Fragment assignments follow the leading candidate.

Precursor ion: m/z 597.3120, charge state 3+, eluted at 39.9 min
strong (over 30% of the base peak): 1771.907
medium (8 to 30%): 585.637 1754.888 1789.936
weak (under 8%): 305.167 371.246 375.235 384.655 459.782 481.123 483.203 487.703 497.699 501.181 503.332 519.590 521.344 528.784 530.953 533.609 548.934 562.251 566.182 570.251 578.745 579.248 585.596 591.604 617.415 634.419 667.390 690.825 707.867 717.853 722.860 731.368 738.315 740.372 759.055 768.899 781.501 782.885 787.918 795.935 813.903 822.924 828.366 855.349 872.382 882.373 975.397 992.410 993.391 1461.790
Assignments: y7^2 (459.782) | y4-H2O (503.332) | y4 (521.344) | b9-NH3^2 (570.251) | b9^2 (578.745) | b9^2 M+1 (579.248) | y5 (634.419) | b11-NH3^2 (690.825) | b12-NH3^2 (740.372) | y6 (781.501) | b13-NH3^2 (813.903) | y13-NH3^2 (822.924) | b7-NH3 (855.349) | b7 (872.382) | b8-NH3 (992.410) | y11 (1461.790)
Rank 1: QAEEEREHFLKVFK (90%)
Mods: none
Chemical formula: C81H124N22O24
Error: -1.0 ppm
Explained intensity: 17%
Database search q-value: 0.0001
Neutral mass: 1788.914 Da
Order not shown by the fragments: Q1-E3, E4-E7, K11-K14

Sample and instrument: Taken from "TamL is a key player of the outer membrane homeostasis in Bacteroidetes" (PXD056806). Source organism: Flavobacterium johnsoniae. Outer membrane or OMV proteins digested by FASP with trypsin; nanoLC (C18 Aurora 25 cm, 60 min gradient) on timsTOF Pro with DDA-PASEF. Experimental condition: medium: CYE medium. Protease: trypsin. Acquisition instrument: timsTOF Pro.